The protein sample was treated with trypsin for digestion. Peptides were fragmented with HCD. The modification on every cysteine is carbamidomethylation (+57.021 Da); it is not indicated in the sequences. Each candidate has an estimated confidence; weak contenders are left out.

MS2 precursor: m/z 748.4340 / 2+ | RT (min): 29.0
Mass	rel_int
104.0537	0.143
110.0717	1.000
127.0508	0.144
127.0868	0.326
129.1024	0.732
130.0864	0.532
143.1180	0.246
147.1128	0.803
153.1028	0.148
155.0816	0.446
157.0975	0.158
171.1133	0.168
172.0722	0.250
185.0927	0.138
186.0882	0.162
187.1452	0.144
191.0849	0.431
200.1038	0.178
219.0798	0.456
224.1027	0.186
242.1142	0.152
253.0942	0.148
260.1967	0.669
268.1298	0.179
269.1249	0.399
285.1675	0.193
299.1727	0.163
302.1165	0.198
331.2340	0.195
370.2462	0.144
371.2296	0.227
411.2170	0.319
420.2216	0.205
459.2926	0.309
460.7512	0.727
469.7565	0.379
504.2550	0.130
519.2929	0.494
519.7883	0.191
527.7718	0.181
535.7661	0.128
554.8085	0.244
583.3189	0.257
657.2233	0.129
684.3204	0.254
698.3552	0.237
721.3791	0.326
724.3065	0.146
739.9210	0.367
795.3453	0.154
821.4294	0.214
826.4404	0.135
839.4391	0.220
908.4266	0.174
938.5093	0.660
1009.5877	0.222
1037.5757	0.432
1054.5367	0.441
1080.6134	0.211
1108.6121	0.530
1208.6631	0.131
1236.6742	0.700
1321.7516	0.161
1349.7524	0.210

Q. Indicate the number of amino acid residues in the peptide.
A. 14 residues long.

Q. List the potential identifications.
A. RQPAVAESVVAQIK 99%

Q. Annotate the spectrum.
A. y1 = 147.11 | y2 = 260.20 | y4 = 459.29 | b2 = 285.17 | b8 = 839.44 | b8^2 = 420.22 | b9 = 938.51 | b9^2 = 469.76 | b10 = 1037.58 | b10^2 = 519.29 | b11 = 1108.61 | b11^2 = 554.81 | b12 = 1236.67 | b13 = 1349.75 | y1-H2O = 129.10 | y1-NH3 = 130.09 | y3-H2O = 370.25 | y3-NH3 = 371.23 | y13-H2O = 1321.75 | b8-H2O = 821.43 | b8-H2O^2 = 411.22 | b9-H2O^2 = 460.75 | a11 = 1080.61 | precursor-NH3^2 = 739.92 | AV-CO internal = 143.12 | AV internal = 171.11 | AQ internal = 200.10 | VAQ internal = 299.17

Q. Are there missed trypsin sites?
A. Missed after R1; count 1.

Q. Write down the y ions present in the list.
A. y1, y2 and y4.

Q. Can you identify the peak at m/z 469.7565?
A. Peak m/z 469.7565 -> b9^2: the first 9 residues (RQPAVAESV), charge 2+.

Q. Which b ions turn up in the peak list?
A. b2, b8, b9, b10, b11, b12 and b13.